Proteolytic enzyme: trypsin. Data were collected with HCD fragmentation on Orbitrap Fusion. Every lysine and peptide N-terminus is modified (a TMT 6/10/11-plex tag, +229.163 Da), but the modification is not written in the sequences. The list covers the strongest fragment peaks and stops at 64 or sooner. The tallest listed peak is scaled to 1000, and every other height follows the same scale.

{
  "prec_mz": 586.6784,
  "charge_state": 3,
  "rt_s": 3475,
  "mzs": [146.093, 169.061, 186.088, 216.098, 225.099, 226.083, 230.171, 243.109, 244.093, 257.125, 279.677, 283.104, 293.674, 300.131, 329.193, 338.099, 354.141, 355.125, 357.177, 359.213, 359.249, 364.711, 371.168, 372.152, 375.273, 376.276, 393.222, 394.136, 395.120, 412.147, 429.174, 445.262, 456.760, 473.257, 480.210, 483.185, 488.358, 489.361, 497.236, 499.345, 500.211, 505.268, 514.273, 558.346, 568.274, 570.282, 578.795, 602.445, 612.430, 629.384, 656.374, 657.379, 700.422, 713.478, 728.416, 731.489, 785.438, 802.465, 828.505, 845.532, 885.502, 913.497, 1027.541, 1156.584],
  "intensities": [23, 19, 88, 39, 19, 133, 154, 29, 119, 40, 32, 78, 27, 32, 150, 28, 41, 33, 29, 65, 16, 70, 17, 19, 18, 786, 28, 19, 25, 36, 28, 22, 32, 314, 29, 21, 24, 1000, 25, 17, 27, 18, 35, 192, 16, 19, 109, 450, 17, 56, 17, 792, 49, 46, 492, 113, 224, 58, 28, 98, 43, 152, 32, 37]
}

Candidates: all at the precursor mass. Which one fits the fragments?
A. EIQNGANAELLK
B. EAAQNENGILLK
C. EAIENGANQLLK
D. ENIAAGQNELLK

Candidate D. How many b and y ions does each candidate match? 8 for A, 7 for B, 6 for C and 13 for D.

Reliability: 0.99
Fragment matches:
186.088 internal GQ
216.098 internal NE-28
226.083 internal NE-18
230.171 whole tag
243.109 internal QN
244.093 internal NE
257.125 internal AGQ
300.131 internal GQN
354.141 internal QNE-18
357.177 internal NEL
359.213 b1
359.249 y1-17
371.168 internal AGQN
372.152 internal QNE
376.276 y1
429.174 internal GQNE
445.262 a2
473.257 b2
489.361 y2
558.346 a3
602.445 y3
629.384 a4
657.379 b4
700.422 a5
713.478 y4-18
728.416 b5
731.489 y4
785.438 b6
828.505 y5-17
845.532 y5
885.502 a7
913.497 b7
1027.541 b8
1156.584 b9